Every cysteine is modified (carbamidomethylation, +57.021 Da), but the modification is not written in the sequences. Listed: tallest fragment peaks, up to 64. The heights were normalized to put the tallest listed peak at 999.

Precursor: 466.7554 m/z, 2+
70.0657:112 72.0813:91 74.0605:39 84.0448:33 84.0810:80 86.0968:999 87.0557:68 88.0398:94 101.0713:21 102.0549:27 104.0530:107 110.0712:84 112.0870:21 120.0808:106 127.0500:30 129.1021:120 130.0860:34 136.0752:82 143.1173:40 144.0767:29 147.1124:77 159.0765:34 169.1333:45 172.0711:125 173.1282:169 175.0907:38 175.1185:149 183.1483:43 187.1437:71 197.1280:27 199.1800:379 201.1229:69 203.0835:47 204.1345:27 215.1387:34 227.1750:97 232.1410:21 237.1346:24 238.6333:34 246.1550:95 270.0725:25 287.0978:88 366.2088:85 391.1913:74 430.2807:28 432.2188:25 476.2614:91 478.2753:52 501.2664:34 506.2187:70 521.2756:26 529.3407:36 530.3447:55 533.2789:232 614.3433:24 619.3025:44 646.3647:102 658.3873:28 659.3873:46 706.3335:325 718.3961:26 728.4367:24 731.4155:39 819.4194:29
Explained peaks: 175.1185 y1, 391.1913 y3, 506.2187 y4, 619.3025 y5, 706.3335 y6, 819.4194 y7, 227.1750 b2, 199.1800 a2, 74.0605 imm T, 86.0968 imm L/I, 88.0398 imm D, 112.0870 imm R-NH3
Leading candidate: LLSLDTDR (confidence 0.99)
Modifications: none; Chemical formula: C39H69N11O15; Precursor error: -1.3 ppm; Matched intensity: 43%; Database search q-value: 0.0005; Taxon: Nasonia vitripennis; Measured neutral mass: 931.496 Da
Probable second peptide in the scan: NGDLGPFGR, 2+, precursor 466.73. Ions: 172.0711 b2, 232.1410 y2, 287.0978 b3, 476.2614 y4, 533.2789 y5, 646.3647 y6

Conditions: Species of origin: Nasonia vitripennis. The sample was digested using trypsin. Analysis was carried out on Q Exactive HF.